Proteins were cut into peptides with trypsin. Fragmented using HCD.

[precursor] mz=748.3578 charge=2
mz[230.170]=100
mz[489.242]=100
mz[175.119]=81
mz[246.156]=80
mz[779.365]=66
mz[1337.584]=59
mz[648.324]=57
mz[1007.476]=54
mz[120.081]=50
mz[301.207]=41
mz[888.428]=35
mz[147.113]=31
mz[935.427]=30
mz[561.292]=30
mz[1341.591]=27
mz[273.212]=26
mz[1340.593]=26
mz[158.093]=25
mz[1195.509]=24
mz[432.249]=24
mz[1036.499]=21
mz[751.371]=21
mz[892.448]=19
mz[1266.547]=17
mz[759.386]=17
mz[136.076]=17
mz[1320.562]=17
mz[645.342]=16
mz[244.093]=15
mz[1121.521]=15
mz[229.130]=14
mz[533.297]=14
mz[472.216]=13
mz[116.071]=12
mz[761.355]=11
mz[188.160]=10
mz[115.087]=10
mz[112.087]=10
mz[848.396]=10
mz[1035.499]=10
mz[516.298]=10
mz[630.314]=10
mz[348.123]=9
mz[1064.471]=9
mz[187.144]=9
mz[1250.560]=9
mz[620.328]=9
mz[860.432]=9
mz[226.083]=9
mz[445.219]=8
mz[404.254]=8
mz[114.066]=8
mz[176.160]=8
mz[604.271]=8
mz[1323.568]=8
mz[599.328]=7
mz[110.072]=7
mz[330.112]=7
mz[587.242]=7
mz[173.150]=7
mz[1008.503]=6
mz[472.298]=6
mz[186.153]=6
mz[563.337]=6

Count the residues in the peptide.
11 amino acid residues.

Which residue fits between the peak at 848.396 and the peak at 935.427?
The peaks are 87.031 apart, matching serine (S) with residue mass 87.032.

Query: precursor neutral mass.
Subtract 1.00728 from the m/z and multiply the result by 2: 1494.701 Da.

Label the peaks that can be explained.
y1: 175.119
y2: 246.156
y4: 489.242
y5: 604.271
y7: 848.396
y8: 935.427
y9: 1064.471
y10: 1195.509
b1: 301.207
b2: 432.249
b3: 561.292
b4: 648.324
b5: 779.365
b6: 892.448
b7: 1007.476
b8: 1121.521
b9: 1250.560
y1-NH3: 158.093
y2-NH3: 229.130
y4-NH3: 472.216
y5-NH3: 587.242
b4-H2O: 630.314
b5-H2O: 761.355
a1: 273.212
a2: 404.254
a3: 533.297
a4: 620.328
a5: 751.371
int(NE-H2O): 226.083
int(NE): 244.093
int(MES-H2O): 330.112
int(MES): 348.123
imm R-NH3: 112.087
tag ion: 230.170

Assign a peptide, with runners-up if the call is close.
[+229.1629]-AMESMIDNEAR (confidence 99%)

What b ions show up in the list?
b1, b2, b3, b4, b5, b6, b7, b8 and b9.

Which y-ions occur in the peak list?
y1, y2, y4, y5, y7, y8, y9 and y10.

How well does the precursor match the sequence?
theoretical_mz=748.3578; error=+0.1 ppm.